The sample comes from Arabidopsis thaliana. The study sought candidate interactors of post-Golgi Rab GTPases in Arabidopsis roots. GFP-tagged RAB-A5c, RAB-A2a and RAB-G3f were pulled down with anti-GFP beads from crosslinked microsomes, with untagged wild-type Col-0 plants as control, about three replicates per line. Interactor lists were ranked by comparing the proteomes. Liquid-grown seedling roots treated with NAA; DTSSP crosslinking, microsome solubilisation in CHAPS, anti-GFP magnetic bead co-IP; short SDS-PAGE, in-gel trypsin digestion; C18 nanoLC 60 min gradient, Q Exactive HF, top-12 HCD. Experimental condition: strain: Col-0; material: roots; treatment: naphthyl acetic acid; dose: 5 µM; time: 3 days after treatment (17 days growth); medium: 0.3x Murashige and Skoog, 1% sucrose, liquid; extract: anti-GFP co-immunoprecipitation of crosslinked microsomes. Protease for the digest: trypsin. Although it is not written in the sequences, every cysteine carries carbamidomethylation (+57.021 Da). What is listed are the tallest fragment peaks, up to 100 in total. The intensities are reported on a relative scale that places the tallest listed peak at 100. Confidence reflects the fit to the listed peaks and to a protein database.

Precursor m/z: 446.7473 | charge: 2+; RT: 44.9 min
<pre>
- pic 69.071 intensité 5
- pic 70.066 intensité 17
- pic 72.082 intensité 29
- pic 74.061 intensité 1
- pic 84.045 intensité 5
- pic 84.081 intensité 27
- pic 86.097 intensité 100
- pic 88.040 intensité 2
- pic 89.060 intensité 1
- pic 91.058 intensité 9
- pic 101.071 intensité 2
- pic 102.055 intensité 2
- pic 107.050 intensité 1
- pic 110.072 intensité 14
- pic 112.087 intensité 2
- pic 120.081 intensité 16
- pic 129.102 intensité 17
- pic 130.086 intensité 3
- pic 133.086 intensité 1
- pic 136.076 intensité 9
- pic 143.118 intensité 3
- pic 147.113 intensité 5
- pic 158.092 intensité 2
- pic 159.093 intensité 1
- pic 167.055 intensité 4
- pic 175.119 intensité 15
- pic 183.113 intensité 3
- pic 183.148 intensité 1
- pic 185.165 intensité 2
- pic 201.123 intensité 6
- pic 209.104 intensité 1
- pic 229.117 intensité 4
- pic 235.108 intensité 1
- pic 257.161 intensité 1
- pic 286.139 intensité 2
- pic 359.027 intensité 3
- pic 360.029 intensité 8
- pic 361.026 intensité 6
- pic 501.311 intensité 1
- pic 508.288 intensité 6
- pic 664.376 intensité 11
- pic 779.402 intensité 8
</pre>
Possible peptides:
#1 IDGVSFVR (confidence 98%)
Modifications: none
Molecular formula: C40H65N11O12
Calculated mass: 891.4814 Da
Matched intensity: 57%
Bonds covered: 5 of 7
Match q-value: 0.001
Order not fixed by the main ion series: S5-V7
Fragment assignments:
- imm. V, 72.082
- imm. L/I, 86.097
- imm. D, 88.040
- imm. R-NH3, 112.087
- imm. F, 120.081
- y1-NH3+, 158.092
- y1+, 175.119
- a2+, 201.123
- b2+, 229.117
- internal-SF, 235.108
- y2-NH3+, 257.161
- b3+, 286.139
- y4+, 508.288
- y6+, 664.376
- y7+, 779.402